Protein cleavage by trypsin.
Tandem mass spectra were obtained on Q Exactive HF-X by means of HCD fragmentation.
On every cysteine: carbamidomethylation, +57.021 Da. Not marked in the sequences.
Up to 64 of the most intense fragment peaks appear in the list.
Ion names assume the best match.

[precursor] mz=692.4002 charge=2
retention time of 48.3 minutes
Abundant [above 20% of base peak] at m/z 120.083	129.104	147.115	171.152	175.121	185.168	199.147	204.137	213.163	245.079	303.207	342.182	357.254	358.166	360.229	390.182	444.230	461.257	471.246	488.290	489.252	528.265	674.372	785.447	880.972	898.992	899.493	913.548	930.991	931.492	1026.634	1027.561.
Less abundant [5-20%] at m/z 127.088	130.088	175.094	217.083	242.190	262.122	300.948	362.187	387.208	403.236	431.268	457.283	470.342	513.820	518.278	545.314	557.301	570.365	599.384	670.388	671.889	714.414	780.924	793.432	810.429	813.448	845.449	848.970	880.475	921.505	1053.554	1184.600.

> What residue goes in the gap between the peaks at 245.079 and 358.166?
Observed difference: 113.087. Matching residue: leucine or isoleucine (L/I). Residue mass: 113.084.

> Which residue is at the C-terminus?
Lysine (K)

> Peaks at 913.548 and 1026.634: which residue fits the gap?
Gap of 113.086 observed, consistent with residue mass 113.084 for leucine or isoleucine (L/I).

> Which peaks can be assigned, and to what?
y1-H2O = 129.104, y1-NH3 = 130.088, y1 = 147.115, a2 = 217.083, y2-H2O = 242.190, b2 = 245.079, y3 = 357.254, b3 = 358.166, y8²⁺ = 457.283, y4 = 470.342, y9²⁺ = 513.820, y10²⁺ = 570.365, y5 = 599.384, b6 = 670.388, y6 = 714.414, y7 = 785.447, y8 = 913.548, y9 = 1026.634

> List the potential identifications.
DEILKADELPIK
Posterior probability: 0.99

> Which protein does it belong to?
Serine--tRNA ligase (serS, A0A1D2L135, Brochothrix thermosphacta), residues 242 to 253.

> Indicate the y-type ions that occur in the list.
y1, y3, y4, y5, y6, y7, y8, y9 and y10.

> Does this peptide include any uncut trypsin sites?
Missed cleavage count: 1; located after K5.

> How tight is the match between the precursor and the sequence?
The m/z calculates to 692.3901, so the error is +14.6 ppm.